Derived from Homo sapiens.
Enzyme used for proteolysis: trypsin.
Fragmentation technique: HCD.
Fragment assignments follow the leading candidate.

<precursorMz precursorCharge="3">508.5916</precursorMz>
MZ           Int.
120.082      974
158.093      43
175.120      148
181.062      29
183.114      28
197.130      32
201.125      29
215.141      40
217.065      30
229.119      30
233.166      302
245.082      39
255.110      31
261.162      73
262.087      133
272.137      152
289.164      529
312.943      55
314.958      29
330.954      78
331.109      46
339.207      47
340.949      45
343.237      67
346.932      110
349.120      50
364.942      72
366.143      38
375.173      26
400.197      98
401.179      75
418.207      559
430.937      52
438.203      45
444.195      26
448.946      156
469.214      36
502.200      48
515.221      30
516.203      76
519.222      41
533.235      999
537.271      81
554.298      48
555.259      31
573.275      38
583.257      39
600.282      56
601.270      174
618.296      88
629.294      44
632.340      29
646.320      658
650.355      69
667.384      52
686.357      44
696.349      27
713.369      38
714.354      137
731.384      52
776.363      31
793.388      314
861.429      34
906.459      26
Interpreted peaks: 175.120 is y1 | 289.164 is y2 | 418.207 is y3 | 533.235 is y4 | 646.320 is y5 | 793.388 is y6 | 262.087 is b2 | 349.120 is b3 | 519.222 is b5 | 618.296 is b6 | 731.384 is b7 | 158.093 is y1-NH3 | 272.137 is y2-NH3 | 400.197 is y3-H2O | 401.179 is y3-NH3 | 515.221 is y4-H2O | 516.203 is y4-NH3 | 629.294 is y5-NH3 | 776.363 is y6-NH3 | 331.109 is b3-H2O | 444.195 is b4-H2O | 502.200 is b5-NH3 | 554.298 is b6-CH4SO | 600.282 is b6-H2O | 601.270 is b6-NH3 | 667.384 is b7-CH4SO | 713.369 is b7-H2O | 714.354 is b7-NH3 | 861.429 is b8-NH3 | 183.114 is int. SL-H2O | 201.125 is int. SL | 229.119 is int. LD | 233.166 is int. LF-CO | 261.162 is int. LF | 120.082 is imm. F
Candidate: M[Oxidation]NSLGVLFLDENR
Match probability: 0.99
Modified residues: oxidation on M1
Precursor error: +5.2 ppm
Share of listed intensity explained: 81%
Bond coverage: 10 of 12
From protein: Growth/differentiation factor 10 (GDF10, P55107)
Position in protein: 448-460
Residues the ladder does not order: M1-N2, L4-G5